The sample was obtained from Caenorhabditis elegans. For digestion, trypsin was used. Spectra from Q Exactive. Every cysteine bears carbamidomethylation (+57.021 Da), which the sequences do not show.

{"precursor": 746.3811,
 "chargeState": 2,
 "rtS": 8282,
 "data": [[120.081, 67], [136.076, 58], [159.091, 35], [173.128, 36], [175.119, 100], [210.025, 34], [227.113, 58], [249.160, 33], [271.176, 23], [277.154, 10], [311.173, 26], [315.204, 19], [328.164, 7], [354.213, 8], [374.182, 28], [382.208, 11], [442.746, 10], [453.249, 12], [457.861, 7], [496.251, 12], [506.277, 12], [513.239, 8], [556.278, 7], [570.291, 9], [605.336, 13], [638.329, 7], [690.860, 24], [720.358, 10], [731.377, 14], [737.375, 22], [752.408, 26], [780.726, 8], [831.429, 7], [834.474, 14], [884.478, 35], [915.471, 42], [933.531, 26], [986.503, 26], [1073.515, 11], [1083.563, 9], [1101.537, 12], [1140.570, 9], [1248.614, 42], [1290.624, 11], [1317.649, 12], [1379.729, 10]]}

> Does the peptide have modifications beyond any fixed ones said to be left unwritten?
No, nothing to report.

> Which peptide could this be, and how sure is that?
{"SRFWYFVSMLR": "99%"}

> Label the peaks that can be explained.
120.081: Imm-F
136.076: Imm-Y
159.091: Imm-W
175.119: y1
227.113: b2-NH3
271.176: y2-NH3
374.182: b3-NH3
506.277: y4
605.336: y5
737.375: precursor-H2O²⁺
752.408: y6
915.471: y7
986.503: b7
1073.515: b8
1083.563: y8-H2O
1101.537: y8
1248.614: y9
1317.649: b10

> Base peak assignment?
m/z 175.119 is due to y1, that is, the last residue (R), charge 1+.

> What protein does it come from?
Large ribosomal subunit protein eL20 (rpl-18A, O44480), residues 45 to 55.